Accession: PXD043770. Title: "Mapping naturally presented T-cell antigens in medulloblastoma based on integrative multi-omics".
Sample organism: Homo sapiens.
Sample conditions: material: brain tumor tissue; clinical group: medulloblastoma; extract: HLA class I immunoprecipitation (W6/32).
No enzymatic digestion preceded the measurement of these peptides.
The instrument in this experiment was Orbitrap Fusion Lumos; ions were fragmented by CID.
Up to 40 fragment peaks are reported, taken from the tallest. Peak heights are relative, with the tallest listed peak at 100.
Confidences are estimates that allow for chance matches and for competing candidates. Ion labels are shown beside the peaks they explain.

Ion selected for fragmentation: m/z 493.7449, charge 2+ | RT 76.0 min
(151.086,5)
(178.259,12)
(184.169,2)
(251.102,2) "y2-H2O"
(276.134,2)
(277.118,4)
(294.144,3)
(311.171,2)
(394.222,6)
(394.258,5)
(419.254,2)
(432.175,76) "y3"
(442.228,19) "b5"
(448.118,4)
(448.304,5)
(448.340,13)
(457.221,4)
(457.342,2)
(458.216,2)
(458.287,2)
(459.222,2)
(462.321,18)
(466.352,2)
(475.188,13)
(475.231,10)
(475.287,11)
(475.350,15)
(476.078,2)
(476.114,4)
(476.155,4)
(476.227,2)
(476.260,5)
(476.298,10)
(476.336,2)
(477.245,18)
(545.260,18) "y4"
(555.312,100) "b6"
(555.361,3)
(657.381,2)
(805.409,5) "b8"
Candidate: GDGVLLYSY
Confidence: moderate, 65%
Other candidates: DAAALISYY (very weak, 10%)
Different peptides fit this precursor.